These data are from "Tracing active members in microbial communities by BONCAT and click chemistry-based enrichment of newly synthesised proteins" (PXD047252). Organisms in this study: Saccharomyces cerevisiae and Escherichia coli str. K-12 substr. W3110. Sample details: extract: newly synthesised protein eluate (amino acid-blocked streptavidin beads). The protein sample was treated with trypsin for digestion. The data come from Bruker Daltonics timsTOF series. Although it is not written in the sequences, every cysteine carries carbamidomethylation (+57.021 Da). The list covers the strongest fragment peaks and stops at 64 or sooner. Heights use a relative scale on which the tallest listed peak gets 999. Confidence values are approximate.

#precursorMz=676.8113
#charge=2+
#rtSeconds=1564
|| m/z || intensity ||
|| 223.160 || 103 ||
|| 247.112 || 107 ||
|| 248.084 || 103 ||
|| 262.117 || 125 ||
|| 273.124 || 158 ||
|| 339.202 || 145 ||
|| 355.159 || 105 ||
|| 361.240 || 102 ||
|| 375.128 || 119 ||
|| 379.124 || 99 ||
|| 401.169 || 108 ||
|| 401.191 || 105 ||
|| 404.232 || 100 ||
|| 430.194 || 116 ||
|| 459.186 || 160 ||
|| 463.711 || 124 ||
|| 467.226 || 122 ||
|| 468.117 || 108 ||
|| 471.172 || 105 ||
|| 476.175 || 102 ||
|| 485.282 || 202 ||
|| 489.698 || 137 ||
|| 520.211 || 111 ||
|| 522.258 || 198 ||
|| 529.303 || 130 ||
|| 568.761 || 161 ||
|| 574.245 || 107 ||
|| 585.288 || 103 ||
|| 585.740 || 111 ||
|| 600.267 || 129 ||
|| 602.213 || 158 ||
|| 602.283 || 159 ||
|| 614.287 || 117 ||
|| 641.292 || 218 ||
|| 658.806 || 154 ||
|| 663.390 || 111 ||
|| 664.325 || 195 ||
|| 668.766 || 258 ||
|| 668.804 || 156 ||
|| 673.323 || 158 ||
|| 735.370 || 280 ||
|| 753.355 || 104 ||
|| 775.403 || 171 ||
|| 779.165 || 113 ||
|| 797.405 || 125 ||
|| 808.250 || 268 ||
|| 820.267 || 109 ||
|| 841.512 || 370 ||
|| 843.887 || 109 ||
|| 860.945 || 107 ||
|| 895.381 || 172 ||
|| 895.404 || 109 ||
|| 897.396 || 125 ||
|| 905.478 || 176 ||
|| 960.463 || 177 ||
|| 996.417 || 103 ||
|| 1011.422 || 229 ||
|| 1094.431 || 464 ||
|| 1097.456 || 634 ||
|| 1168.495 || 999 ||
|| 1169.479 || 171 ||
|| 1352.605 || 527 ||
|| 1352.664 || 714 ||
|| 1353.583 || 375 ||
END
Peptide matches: {"AIASDCADGMTKL": "99%"}
Mods: only the fixed ones; Calculated mass: 1351.6112 Da; Precursor error: -2.3 ppm; Intensity explained: 25%; Bonds covered: 7 of 12; Protein: Dihydrolipoyl dehydrogenase (lpdA, P0A9P2); Organism: Escherichia coli; Measured neutral mass: 1351.608 Da; Peptide ends: one end was not made by the enzyme
Interpreted peaks: 361.240 y3+, 664.325 y6+, 735.370 y7+, 895.404 y8+, 1097.456 y10+, 1168.495 y11+, 641.292 y12++, 1352.605 precursor+